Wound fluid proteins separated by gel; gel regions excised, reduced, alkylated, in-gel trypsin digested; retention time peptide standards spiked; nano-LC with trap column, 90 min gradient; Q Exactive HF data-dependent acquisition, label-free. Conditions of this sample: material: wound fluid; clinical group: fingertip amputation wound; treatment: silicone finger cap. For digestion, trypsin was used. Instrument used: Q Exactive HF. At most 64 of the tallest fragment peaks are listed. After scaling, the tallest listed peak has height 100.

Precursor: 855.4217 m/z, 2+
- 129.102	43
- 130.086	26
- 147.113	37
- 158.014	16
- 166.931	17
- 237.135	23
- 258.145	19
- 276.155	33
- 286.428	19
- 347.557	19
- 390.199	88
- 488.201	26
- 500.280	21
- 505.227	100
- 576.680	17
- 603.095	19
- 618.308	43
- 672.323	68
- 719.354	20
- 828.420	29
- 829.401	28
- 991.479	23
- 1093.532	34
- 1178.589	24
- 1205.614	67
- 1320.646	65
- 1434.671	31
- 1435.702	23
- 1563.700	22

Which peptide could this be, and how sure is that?
  LRTEGDGVYTLN(+0.98)NEK [0.95]

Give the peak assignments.
129.102 [y1-H2O], 130.086 [y1-NH3], 147.113 [y1], 258.145 [y2-H2O], 276.155 [y2], 390.199 [y3], 488.201 [y4-NH3], 500.280 [b4], 505.227 [y4], 618.308 [y5], 672.323 [b6], 719.354 [y6], 828.420 [b8], 991.479 [b9], 1205.614 [b11], 1320.646 [b12], 1434.671 [b13], 1563.700 [b14]

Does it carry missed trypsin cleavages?
Total missed: 1 (after R2).